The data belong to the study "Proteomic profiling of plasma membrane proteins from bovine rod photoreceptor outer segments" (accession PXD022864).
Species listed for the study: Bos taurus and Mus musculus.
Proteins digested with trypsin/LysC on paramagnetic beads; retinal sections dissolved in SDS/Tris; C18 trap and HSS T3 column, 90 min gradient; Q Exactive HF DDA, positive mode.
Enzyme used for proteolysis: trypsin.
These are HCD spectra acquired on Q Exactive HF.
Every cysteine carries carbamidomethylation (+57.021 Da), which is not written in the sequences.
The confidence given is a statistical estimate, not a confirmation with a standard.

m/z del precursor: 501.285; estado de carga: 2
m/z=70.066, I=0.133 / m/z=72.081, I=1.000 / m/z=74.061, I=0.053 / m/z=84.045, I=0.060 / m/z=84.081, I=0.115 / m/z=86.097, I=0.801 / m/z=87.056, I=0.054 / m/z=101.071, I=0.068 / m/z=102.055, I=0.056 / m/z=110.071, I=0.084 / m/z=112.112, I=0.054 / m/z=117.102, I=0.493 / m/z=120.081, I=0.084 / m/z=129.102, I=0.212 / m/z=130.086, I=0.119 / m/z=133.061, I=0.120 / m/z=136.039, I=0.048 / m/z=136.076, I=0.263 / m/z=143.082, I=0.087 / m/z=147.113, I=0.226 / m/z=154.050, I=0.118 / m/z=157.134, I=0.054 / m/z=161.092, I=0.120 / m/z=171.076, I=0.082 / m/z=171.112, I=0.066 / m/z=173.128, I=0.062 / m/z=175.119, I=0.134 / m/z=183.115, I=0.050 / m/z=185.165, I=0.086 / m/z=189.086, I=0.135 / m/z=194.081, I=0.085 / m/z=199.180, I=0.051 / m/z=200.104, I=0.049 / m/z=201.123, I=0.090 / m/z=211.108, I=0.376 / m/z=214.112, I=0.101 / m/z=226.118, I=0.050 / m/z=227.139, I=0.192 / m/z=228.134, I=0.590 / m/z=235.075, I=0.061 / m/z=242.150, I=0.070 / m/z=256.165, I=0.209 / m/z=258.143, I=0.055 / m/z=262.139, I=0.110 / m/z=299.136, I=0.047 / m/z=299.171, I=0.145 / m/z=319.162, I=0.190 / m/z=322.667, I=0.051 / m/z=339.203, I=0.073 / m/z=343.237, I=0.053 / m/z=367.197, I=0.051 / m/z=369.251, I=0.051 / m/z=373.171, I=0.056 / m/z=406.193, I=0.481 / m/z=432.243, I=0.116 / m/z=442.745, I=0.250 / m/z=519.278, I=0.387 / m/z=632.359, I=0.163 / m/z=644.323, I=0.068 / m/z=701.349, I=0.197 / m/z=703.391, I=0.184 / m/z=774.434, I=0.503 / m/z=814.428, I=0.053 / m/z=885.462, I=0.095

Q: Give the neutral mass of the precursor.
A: The m/z less the proton mass (1.00728), all multiplied by 2, is 1000.555 Da.

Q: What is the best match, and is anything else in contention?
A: VQAAILSGDK (confidence 0.99)

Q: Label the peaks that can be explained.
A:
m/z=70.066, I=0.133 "none" / m/z=72.081, I=1.000 "Imm-V" / m/z=74.061, I=0.053 "none" / m/z=84.045, I=0.060 "Imm-Q-NH3" / m/z=84.081, I=0.115 "Imm-K-NH3" / m/z=86.097, I=0.801 "Imm-L/I" / m/z=87.056, I=0.054 "none" / m/z=101.071, I=0.068 "Imm-Q" / m/z=102.055, I=0.056 "none" / m/z=110.071, I=0.084 "none" / m/z=112.112, I=0.054 "none" / m/z=117.102, I=0.493 "none" / m/z=120.081, I=0.084 "none" / m/z=129.102, I=0.212 "y_1-H2O" / m/z=130.086, I=0.119 "y_1-NH3" / m/z=133.061, I=0.120 "none" / m/z=136.039, I=0.048 "none" / m/z=136.076, I=0.263 "none" / m/z=143.082, I=0.087 "internal AA" / m/z=147.113, I=0.226 "y_1" / m/z=154.050, I=0.118 "none" / m/z=157.134, I=0.054 "none" / m/z=161.092, I=0.120 "none" / m/z=171.076, I=0.082 "none" / m/z=171.112, I=0.066 "none" / m/z=173.128, I=0.062 "internal LS-CO" / m/z=175.119, I=0.134 "none" / m/z=183.115, I=0.050 "internal LS-H2O" / m/z=185.165, I=0.086 "none" / m/z=189.086, I=0.135 "none" / m/z=194.081, I=0.085 "none" / m/z=199.180, I=0.051 "none" / m/z=200.104, I=0.049 "internal QA" / m/z=201.123, I=0.090 "internal LS" / m/z=211.108, I=0.376 "b_2-NH3" / m/z=214.112, I=0.101 "none" / m/z=226.118, I=0.050 "none" / m/z=227.139, I=0.192 "none" / m/z=228.134, I=0.590 "b_2" / m/z=235.075, I=0.061 "none" / m/z=242.150, I=0.070 "none" / m/z=256.165, I=0.209 "internal AAI" / m/z=258.143, I=0.055 "internal LSG" / m/z=262.139, I=0.110 "y_2" / m/z=299.136, I=0.047 "none" / m/z=299.171, I=0.145 "b_3" / m/z=319.162, I=0.190 "y_3" / m/z=322.667, I=0.051 "none" / m/z=339.203, I=0.073 "none" / m/z=343.237, I=0.053 "none" / m/z=367.197, I=0.051 "none" / m/z=369.251, I=0.051 "internal AAIL" / m/z=373.171, I=0.056 "internal LSGD" / m/z=406.193, I=0.481 "y_4" / m/z=432.243, I=0.116 "none" / m/z=442.745, I=0.250 "y_9-H2O 2+" / m/z=519.278, I=0.387 "y_5" / m/z=632.359, I=0.163 "y_6" / m/z=644.323, I=0.068 "none" / m/z=701.349, I=0.197 "none" / m/z=703.391, I=0.184 "y_7" / m/z=774.434, I=0.503 "y_8" / m/z=814.428, I=0.053 "none" / m/z=885.462, I=0.095 "y_9-NH3"